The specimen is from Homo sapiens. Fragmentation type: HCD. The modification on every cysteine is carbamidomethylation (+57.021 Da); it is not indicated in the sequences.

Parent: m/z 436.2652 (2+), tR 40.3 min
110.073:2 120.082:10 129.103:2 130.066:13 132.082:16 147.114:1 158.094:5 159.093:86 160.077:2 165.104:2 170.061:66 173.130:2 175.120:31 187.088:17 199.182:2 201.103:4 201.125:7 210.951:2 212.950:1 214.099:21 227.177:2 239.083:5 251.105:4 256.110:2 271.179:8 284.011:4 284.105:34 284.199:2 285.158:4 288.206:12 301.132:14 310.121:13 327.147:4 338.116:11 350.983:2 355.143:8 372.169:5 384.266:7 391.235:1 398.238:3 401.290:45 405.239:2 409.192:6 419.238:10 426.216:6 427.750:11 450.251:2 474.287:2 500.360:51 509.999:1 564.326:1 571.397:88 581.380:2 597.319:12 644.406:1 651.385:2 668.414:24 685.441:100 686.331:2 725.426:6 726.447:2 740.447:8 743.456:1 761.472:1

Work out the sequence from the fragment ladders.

Given a precursor m/z of 436.2652 and a charge of 2+, the neutral mass equals 870.516 Da.

From the C-terminus, the y series, with water plus one proton (19.018) as its origin:
y1 175.120: +156.102 = R
y2 288.206: +113.086 = L/I
y3 401.290: +113.084 = L/I
y4 500.360: +99.070 = V
y5 571.397: +71.037 = A
y6 685.441: +114.044 = N
What is left from the last y ion to MH+: 186.08 = W

b series, N-terminal end first, starting from the mass of a proton (1.007):
b2 301.132: +300.125 = maybe H + Y, or N + W; order not shown
b3 372.169: +71.037 = A

The matching sequence is WNAVLLR, which has a calculated mass of 870.508 Da. The steps do not tell L from I, so the letters chosen there are not shown by the ladders.

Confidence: 99%
Peak assignments:
175.120 → y1
288.206 → y2
401.290 → y3
500.360 → y4
571.397 → y5
685.441 → y6
301.132 → b2
372.169 → b3
158.094 → y1-NH3
271.179 → y2-NH3
384.266 → y3-NH3
668.414 → y6-NH3
284.105 → b2-NH3
355.143 → b3-NH3
427.750 → precursor-NH3^2
199.182 → int. LL-CO
227.177 → int. LL
284.199 → int. AVL
285.158 → int. NAV
159.093 → imm W